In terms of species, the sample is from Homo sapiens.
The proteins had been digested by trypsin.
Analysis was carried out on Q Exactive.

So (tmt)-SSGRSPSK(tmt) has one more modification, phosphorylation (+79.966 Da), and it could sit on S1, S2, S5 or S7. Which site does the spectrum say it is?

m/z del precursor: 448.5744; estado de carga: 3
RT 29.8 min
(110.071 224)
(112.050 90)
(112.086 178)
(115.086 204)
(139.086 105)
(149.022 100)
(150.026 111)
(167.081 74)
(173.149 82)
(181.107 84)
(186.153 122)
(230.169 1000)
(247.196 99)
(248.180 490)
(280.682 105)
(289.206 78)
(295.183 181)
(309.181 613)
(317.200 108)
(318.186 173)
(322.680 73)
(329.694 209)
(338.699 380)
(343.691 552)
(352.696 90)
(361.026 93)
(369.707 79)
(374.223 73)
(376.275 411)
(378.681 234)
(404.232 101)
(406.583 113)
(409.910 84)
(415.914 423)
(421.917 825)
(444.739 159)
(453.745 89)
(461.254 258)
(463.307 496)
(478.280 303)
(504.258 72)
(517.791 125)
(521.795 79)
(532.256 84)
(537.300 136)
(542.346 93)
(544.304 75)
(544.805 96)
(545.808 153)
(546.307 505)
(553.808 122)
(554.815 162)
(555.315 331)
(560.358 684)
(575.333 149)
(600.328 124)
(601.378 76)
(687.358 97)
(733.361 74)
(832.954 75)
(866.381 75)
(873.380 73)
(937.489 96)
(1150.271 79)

With the modification on S5 there is a fit to y3^2 at 280.682, y2 at 463.307 and y3 at 560.358; with it on S7 there is not. Putting the modification on S5 matches b4^2 at 309.181, b2 at 404.232 and b3 at 461.254; putting it on S2 does not. S5 accounts for b4^2 at 309.181, b1 at 317.200 and b3 at 461.254, which S1 cannot do. With the modification at S5, the peptide reads (tmt)-SSGRS(ph)PSK(tmt).

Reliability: firm
Matched peaks:
112.09 imm(R-NH3)
230.17 whole tag
280.68 y3^2
289.21 a1
309.18 b4^2
317.20 b1
343.69 b5-H3PO4^2
376.28 y1
404.23 b2
415.91 prec-H3PO4^3
461.25 b3
463.31 y2
542.35 y3-H2O
560.36 y3
600.33 b4-NH3